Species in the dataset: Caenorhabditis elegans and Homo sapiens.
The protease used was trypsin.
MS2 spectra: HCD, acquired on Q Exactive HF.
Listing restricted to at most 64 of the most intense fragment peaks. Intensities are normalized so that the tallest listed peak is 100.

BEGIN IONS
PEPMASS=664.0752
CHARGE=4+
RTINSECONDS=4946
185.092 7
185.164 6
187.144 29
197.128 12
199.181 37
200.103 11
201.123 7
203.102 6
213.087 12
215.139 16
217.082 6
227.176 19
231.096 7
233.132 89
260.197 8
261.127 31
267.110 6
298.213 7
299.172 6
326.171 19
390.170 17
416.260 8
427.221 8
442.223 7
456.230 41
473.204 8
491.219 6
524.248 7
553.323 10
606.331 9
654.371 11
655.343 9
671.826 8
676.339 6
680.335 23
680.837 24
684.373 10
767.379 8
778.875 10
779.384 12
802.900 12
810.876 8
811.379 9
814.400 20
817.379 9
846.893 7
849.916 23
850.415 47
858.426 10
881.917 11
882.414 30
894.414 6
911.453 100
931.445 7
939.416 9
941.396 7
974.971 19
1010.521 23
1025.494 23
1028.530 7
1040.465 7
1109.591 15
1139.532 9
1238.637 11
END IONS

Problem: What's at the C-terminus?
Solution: Residue: arginine (R).

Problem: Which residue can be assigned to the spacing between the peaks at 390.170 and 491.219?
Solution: Between the peaks lies a gap of 101.049, matching threonine (T), for which the residue mass is 101.048.

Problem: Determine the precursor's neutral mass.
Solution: 2652.272 Da, found by subtracting 1.00728 from the m/z and multiplying the difference by 4.

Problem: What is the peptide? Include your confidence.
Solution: M(+15.99)IETLTSEQAASHEVVPC(+57.02)THQLR
Assignment confidence: 0.99
Alternative assignments: none close

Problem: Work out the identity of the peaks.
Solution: 911.453 is y7; 233.132 is a2; 456.230 is y7++; 261.127 is b2; 187.144 is int(TL-CO); 1025.494 is y18++; 1010.521 is y8; 814.400 is y6; 326.171 is b3-CH4SO; 974.971 is y17++; 390.170 is b3; 215.139 is int(TL); 1109.591 is y9; 213.087 is int(ET-H2O); 197.128 is b2-CH4SO; 802.900 is y14++; 654.371 is y5; 1238.637 is y10; 200.103 is int(QA); 553.323 is y4; 858.426 is y15-NH3++; 416.260 is y3; 427.221 is b4-CH4SO; 473.204 is b4-H2O; 767.379 is y13++; 931.445 is y16++; 231.096 is int(ET); 267.110 is int(HE); 203.102 is int(ET-CO); 217.082 is int(SE); 491.219 is b4

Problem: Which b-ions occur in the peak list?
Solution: b2, b3 and b4.

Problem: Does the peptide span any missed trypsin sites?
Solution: No missed sites.